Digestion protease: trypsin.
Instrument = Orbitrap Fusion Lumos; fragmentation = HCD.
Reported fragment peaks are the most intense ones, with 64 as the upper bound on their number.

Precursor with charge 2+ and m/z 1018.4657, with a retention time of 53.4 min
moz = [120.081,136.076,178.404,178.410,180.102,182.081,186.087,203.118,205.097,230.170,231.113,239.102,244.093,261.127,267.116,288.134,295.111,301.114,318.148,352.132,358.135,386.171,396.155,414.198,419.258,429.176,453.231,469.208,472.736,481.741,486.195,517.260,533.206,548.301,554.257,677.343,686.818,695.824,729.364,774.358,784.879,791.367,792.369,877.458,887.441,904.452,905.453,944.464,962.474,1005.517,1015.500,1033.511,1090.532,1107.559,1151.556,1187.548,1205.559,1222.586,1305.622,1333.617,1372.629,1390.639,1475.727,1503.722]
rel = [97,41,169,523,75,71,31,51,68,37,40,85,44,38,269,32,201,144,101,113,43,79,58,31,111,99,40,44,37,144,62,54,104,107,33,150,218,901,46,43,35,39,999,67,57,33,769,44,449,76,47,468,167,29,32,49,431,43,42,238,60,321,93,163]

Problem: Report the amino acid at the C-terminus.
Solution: The residue is tyrosine (Y).

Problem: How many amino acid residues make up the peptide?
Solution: It contains 16 residues.

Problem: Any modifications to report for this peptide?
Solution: Yes, it is modified: a TMTpro tag on the N-terminus and oxidation on M13.

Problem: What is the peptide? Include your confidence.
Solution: [TMTpro]-NEEDIGAGDQGLM[Oxidation]FGY, 99%

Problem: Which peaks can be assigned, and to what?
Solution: 792.369: b4 | 905.453: b5 | 1033.511: b7 | 962.474: b6 | 1205.559: b9 | 1390.639: b11 | 267.116: internal M[Oxidation]F-CO | 1333.617: b10 | 295.111: internal M[Oxidation]F | 1090.532: b8 | 1503.722: b12 | 677.343: b3 | 301.114: internal GDQ | 352.132: internal M[Oxidation]FG | 419.258: b1 | 548.301: b2 | 533.206: y4 | 318.148: internal GLM[Oxidation] | 120.081: imm. F | 1475.727: a12 | 239.102: y2 | 386.171: y3 | 1005.517: a7 | 182.081: y1 | 205.097: internal FG | 877.458: a5 | 1372.629: b11-H2O | 887.441: b5-H2O | 1187.548: b9-H2O | 1015.500: b7-H2O | 469.208: y4-CH4SO | 244.093: internal DQ | 944.464: b6-H2O | 358.135: internal GDQG | 774.358: b4-H2O | 1305.622: a10 | 136.076: imm. Y | 261.127: internal LM[Oxidation] | 186.087: internal QG | 414.198: internal DQGL

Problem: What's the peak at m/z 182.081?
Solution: m/z 182.081 is due to y1, that is, the last residue (Y), charge 1+.

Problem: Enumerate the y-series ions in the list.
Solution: y1, y2, y3 and y4.